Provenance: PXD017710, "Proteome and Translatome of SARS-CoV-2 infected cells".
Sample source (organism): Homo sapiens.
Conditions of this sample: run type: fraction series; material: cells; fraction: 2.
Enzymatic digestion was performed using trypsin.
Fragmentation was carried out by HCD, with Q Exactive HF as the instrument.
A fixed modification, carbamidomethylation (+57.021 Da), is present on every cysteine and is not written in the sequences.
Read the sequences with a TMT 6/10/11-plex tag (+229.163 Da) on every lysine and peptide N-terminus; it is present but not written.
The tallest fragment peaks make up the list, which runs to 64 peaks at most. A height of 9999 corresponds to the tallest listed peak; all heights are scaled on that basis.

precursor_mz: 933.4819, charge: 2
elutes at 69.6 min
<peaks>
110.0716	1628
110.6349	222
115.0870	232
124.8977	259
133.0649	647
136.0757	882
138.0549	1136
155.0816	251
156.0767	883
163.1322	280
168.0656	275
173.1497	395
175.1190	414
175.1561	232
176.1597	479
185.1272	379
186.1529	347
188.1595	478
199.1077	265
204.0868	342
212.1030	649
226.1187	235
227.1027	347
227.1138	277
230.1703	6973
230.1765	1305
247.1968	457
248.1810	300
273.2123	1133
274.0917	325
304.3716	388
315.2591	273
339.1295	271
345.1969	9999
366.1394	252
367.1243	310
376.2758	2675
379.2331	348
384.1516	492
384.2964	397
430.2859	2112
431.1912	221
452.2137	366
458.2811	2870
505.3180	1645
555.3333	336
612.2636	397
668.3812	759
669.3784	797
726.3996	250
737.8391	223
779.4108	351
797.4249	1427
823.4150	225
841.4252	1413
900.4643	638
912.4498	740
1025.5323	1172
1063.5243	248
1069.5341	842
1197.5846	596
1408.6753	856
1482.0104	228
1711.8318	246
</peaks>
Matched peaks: 376.2758 y_1 | 505.3180 y_2 | 668.3812 y_3 | 797.4249 y_4 | 912.4498 y_5 | 1025.5323 y_6 | 1197.5846 y_8 | 1408.6753 y_10 | 345.1969 b_1 | 458.2811 b_2 | 555.3333 b_3 | 669.3784 b_4 | 726.3996 b_5 | 841.4252 b_6 | 1069.5341 b_8 | 779.4108 y_4-H2O | 823.4150 b_6-H2O | 430.2859 a_2 | 212.1030 int. PN | 384.1516 int. PNGD | 612.2636 int. PNGDID | 136.0757 Y immonium | 230.1703 cleaved tag
Top candidate: DLPNGDIDEYEK, probability 99%
PTMs: only the fixed ones; Molecular formula: C76[13C]8H130N16[15N]2O29; Monoisotopic mass: 1864.9460 Da; Bonds covered: 11 of 11; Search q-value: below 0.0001; Measured neutral mass: 1864.949 Da; Residues the ladder does not order: none